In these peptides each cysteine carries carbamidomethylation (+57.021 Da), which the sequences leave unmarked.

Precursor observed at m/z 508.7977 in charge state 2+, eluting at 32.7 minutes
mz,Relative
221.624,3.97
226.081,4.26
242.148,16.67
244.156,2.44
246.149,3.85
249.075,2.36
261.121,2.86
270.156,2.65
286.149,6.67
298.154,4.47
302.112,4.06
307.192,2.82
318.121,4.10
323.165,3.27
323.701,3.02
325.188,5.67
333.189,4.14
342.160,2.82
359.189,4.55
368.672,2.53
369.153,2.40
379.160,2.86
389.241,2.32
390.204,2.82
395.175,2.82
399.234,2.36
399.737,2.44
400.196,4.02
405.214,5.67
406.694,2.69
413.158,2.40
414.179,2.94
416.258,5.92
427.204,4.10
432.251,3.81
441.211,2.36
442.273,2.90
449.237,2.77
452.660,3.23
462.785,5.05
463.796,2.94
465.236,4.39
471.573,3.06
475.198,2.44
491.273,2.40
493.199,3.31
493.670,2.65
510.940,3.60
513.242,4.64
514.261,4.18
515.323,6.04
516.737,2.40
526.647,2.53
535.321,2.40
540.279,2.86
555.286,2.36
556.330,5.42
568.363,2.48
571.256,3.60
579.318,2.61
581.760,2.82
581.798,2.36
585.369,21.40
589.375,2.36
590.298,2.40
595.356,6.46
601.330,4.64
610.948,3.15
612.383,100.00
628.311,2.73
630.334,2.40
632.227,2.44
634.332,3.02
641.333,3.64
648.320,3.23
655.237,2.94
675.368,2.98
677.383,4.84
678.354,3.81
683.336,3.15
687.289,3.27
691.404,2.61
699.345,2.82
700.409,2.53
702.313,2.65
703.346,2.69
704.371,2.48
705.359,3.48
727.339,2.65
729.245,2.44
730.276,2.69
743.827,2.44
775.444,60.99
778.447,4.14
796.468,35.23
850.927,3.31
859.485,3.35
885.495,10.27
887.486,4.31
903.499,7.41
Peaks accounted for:
242.148 → b2
286.149 → y2-NH3
399.234 → y3-NH3
405.214 → b3
416.258 → y3
515.323 → y4
595.356 → y5-NH3
601.330 → b5
612.383 → y5
775.444 → y6
903.499 → y7
Proposed sequence: IQYPVIQR
Estimated probability: 98%
Also possible: none close
Modified residues: none | Calculated mass: 1015.5815 Da | Share of listed intensity explained: 40% | Backbone bonds with an ion: 5 of 7 | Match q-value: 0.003 | Source protein: Stomatin/prohibitin-related protein (CCNA_02619, A0A0H3CA87) | Termini: one end was not made by the enzyme | Stretches of unproven order: I6-R8

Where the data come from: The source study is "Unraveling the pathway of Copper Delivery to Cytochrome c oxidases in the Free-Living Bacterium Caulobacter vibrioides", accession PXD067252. organism=Caulobacter vibrioides NA1000. Experimental condition: strain: NA1000; material: whole cells. Protein cleavage by trypsin. For these measurements the instrument was timsTOF Pro.